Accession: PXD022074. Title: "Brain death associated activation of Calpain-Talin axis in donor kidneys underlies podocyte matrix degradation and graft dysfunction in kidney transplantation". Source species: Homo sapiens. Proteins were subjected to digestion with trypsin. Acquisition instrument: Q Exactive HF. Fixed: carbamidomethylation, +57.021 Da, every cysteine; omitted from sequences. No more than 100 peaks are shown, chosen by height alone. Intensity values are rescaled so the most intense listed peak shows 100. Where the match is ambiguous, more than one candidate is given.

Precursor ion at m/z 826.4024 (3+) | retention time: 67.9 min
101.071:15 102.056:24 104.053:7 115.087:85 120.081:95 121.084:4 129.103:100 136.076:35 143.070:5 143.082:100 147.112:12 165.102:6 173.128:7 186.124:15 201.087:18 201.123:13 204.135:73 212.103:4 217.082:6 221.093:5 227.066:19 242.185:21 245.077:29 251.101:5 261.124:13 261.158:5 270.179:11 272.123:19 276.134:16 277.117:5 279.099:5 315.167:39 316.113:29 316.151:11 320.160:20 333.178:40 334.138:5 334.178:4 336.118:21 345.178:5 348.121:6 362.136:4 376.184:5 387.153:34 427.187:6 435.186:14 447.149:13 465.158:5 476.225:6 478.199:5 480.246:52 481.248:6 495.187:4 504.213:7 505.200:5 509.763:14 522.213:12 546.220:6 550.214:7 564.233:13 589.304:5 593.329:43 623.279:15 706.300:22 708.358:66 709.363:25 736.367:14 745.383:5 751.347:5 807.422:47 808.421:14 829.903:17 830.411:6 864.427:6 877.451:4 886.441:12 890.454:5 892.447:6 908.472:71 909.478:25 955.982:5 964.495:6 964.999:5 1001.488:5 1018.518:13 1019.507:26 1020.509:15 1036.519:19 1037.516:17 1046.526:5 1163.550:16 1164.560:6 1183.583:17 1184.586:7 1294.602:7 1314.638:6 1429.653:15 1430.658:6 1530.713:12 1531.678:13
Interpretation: AAEDYGVIKTDMFQTVDLFEGK (99%)
Monoisotopic mass: 2476.1832 Da
Error: +0.9 ppm
Protein match: Transgelin (TAGLN, Q01995)
Position in protein: 100-121
Species: Homo sapiens
Precursor neutral mass: 2476.185 Da
Assignments: imm(Q) 101.071; imm(E) 102.056; imm(M) 104.053; a2 115.087; imm(F) 120.081; imm(F) 13C 121.084; y1-H2O 129.103; imm(Y) 136.076; b2 143.082; y1 147.112; internal-TV-CO 173.128; y2-H2O 186.124; internal-AE 201.087; internal-TV 201.123; y2 204.135; internal-TD 217.082; internal-YG 221.093; internal-ED-H2O 227.066; internal-IK 242.185; internal-ED 245.077; internal-DY-CO 251.101; internal-LF 261.158; internal-GVI 270.179; b3 272.123; internal-FQ 276.134; internal-FE 277.117; internal-DY 279.099; y3-H2O 315.167; internal-AED 316.113; y3-NH3 316.151; internal-YGV 320.160; y3 333.178; internal-FEG 334.138; y3 13C 334.178; internal-DYG 336.118; internal-KTD 345.178; internal-TDM 348.121; internal-DLF 376.184; b4 387.153; internal-DYGV 435.186; internal-EDYG 465.158; y4 480.246; y4 13C 481.248; internal-TDMF 495.187; y9-H2O++ 509.763; b5 550.214; y5 593.329; b7 706.300; y6 708.358; y6 13C 709.363; y7 807.422; y7 13C 808.421; y14++ 829.903; y14++ 13C 830.411; y15-H2O++ 877.451; y15++ 886.441; y8-H2O 890.454; y8 908.472; y8 13C 909.478; y17-NH3++ 955.982; y17++ 964.495; y17++ 13C 964.999; y9-H2O 1018.518; y9-NH3 1019.507; y9-NH3 13C 1020.509; y9 1036.519; y9 13C 1037.516; b11 1163.550; b11 13C 1164.560; y10 1183.583; y10 13C 1184.586; b12 1294.602; y11 1314.638; y12 1429.653; y12 13C 1430.658; y13 1530.713